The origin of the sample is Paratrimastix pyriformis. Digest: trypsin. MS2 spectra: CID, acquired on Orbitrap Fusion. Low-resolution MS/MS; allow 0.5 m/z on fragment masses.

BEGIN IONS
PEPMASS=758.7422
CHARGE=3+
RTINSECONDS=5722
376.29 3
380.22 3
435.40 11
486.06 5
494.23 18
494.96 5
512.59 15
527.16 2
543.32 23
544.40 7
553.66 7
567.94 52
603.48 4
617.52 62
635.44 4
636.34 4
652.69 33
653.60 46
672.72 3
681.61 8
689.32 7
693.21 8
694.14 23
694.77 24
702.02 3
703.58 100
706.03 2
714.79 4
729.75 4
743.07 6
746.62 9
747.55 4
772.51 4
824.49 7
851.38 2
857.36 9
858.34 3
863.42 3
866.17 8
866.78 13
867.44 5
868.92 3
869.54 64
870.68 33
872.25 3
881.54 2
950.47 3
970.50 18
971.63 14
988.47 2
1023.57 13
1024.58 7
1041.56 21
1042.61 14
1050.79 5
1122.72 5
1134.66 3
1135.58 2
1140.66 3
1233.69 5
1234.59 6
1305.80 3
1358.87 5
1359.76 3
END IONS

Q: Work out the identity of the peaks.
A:
543.32	y5
772.51	y7 +TQ
869.54	y8 +P
435.40	y8^2
970.50	y9 +T
486.06	y9^2
1041.56	y10 +A
1140.66	y11 +V
702.02	y13^2 +DF
380.22	b5^2
494.23	b7^2 +ID
1134.66	b8 +F
567.94	b8^2
1233.69	b9 +V
617.52	b9^2
652.69	b10^2 +A
703.58	b11^2 +T
866.78	b14^2 +PTQ
950.47	b16^2 +PA
1050.79	b18^2 +SL
851.38	y8-18
1023.57	y10-18
857.36	b14-18^2
512.59	y10-18^2 or y10-17^2
693.21	y13-18^2 or y13-17^2
694.77	b11-18^2 or b11-17^2
544.40	y5 13C
870.68	y8 13C
971.63	y9 13C
1042.61	y10 13C
1135.58	b8 13C

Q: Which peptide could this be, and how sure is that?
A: {"(+229.16)-HAGYTIDFVATPTQPASLR": 0.99}

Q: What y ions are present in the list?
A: y5, y7, y8, y9, y10, y11 and y13.

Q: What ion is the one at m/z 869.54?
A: At m/z 869.54 the ion is y8, which denotes the last 8 residues (PTQPASLR), charge 1+.

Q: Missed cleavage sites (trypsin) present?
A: No site was missed.

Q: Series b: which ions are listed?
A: b5, b7, b8, b9, b10, b11, b14, b16 and b18.